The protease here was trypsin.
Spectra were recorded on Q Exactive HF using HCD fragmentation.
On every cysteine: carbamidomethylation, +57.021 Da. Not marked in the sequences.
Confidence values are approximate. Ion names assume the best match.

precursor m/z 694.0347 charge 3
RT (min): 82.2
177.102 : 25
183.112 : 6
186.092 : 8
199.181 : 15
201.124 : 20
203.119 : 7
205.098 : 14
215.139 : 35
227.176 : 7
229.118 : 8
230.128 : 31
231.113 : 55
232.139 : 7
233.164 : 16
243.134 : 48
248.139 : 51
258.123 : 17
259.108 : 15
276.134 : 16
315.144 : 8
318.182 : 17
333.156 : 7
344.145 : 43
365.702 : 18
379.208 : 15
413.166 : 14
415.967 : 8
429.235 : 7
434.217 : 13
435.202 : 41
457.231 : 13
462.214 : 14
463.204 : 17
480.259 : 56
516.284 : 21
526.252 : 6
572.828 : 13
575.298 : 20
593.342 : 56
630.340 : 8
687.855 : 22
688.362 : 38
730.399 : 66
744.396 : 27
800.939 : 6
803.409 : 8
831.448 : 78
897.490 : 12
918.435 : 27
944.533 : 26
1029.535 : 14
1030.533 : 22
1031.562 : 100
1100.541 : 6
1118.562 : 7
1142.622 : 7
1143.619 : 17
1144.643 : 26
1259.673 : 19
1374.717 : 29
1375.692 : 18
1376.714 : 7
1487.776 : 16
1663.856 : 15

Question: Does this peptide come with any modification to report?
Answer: Nope.

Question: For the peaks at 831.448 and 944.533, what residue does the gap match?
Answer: Here the gap is 113.085, a match for leucine or isoleucine (L/I) with its residue mass of 113.084.

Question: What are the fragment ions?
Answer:
m/z 232.139: y2 +GR
m/z 379.208: y3 +F
m/z 480.259: y4 +T
m/z 593.342: y5 +L
m/z 730.399: y6 +H
m/z 365.702: y6++
m/z 831.448: y7 +T
m/z 944.533: y8 +L
m/z 1031.562: y9 +S
m/z 516.284: y9++
m/z 1144.643: y10 +I
m/z 572.828: y10++
m/z 1259.673: y11 +D
m/z 630.340: y11++
m/z 687.855: y12++ +D
m/z 744.396: y13++ +L
m/z 800.939: y14++ +I
m/z 276.134: b2 +QF
m/z 333.156: b3 +G
m/z 258.123: b2-H2O
m/z 259.108: b2-NH3
m/z 315.144: b3-H2O
m/z 462.214: b4-H2O
m/z 463.204: b4-NH3
m/z 575.298: b5-H2O
m/z 803.409: b7-H2O
m/z 918.435: b8-H2O
m/z 1118.562: b10-H2O
m/z 248.139: a2
m/z 688.362: precursor-NH3+++
m/z 177.102: internal FG-CO
m/z 183.112: internal IS-H2O
m/z 199.181: internal IL-CO
m/z 201.124: internal IS
m/z 205.098: internal FG
m/z 215.139: internal LT
m/z 227.176: internal IL
m/z 229.118: internal LD
m/z 318.182: internal GFI
m/z 344.145: internal LDD
m/z 429.235: internal DISL
m/z 457.231: internal ILDD

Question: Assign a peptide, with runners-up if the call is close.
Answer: QFGFILDDISLTHLTFGR
Conf.: 99%
Lower-ranked matches: none

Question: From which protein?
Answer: Prohibitin 1 (Phb1, P24156), residues 160 to 177.

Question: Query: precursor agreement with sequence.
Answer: The mass error is +1.6 ppm, as the calculated m/z is 694.0336.

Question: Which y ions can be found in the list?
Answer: y2, y3, y4, y5, y6, y7, y8, y9, y10, y11, y12, y13 and y14.